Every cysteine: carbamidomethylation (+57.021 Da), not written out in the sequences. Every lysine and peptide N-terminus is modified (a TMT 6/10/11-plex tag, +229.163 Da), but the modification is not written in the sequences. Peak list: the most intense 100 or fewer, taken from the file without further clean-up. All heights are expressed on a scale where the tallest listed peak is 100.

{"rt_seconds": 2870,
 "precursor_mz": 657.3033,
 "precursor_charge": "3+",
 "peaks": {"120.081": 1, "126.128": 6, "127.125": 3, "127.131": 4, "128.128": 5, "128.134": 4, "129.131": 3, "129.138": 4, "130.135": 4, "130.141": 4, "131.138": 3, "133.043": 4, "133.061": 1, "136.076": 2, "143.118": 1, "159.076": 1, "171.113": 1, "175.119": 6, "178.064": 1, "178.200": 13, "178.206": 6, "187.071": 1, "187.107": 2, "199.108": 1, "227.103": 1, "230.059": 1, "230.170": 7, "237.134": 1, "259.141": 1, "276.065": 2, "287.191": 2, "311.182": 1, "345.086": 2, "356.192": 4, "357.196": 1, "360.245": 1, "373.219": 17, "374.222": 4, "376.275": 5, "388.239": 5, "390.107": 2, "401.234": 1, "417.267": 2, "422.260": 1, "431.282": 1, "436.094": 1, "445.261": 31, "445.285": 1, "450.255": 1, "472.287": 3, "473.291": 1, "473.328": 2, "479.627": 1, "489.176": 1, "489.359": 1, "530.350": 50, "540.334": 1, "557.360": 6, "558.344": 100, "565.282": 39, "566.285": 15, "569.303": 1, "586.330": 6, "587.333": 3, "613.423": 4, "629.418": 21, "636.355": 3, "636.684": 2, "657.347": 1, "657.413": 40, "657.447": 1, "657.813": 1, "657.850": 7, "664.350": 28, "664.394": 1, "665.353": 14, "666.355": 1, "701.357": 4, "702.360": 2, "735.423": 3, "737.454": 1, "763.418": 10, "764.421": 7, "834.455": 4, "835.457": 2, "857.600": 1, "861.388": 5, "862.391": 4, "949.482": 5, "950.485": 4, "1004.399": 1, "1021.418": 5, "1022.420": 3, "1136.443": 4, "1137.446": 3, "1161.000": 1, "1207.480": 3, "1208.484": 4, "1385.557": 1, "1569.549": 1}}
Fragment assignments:
175.12 → y1 +R
373.22 → y3 +PT
472.29 → y4 +V
586.33 → y5 +N
701.36 → y6 +D
861.39 → y7 +C
1021.42 → y8 +C
1136.44 → y9 +D
1207.48 → y10 +A
287.19 → b1 +G
450.26 → b2 +Y
565.28 → b3 +D
664.35 → b4 +V
763.42 → b5 +V
834.46 → b6 +A
949.48 → b7 +D
259.14 → y2-17
356.19 → y3-17
569.30 → y5-17
1004.40 → y8-17
422.26 → a2
636.36 → a4
735.42 → a5
390.11 → internal-CDN
436.09 → internal-DCC
489.18 → internal-CDNV
133.04 → Imm-C(cam)
136.08 → Imm-Y
230.17 → whole tag
126.13 → tag reporter
127.13 → tag reporter
127.13 → tag reporter
128.13 → tag reporter
128.13 → tag reporter
129.13 → tag reporter
129.14 → tag reporter
130.14 → tag reporter
130.14 → tag reporter
131.14 → tag reporter
357.20 → y3-17 13C
374.22 → y3 13C
473.29 → y4 13C
566.29 → b3 13C
587.33 → y5 13C
665.35 → b4 13C
666.36 → b4 13C2
702.36 → y6 13C
764.42 → b5 13C
835.46 → b6 13C
862.39 → y7 13C
950.49 → b7 13C
1022.42 → y8 13C
1137.45 → y9 13C
1208.48 → y10 13C
Possible sequences:
- GYDVVADCCDNVPTR | very strong
Mods: only the fixed ones; Calculated monoisotopic mass: 1968.8873 Da; Precursor error: +0.4 ppm; Backbone bonds with an ion: 13 of 14; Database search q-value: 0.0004; From protein: Adenylyltransferase and sulfurtransferase MOCS3 (Mocs3, A2BDX3); Protein positions: 172-186; Species: Mus musculus; Residues whose order the peaks leave open: P13-T14

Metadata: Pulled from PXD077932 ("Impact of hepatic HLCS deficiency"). Biological source: Mus musculus. Conditions of this sample: run type: fraction series; material: liver; genotype: Hlcs floxed; time: 24 h fasted; tmt mix: eGFP-injected control and iCre-injected Hlcs liver knockout; fraction: 8. Protease: trypsin. MS/MS on Orbitrap Fusion Lumos, fragmentation by HCD.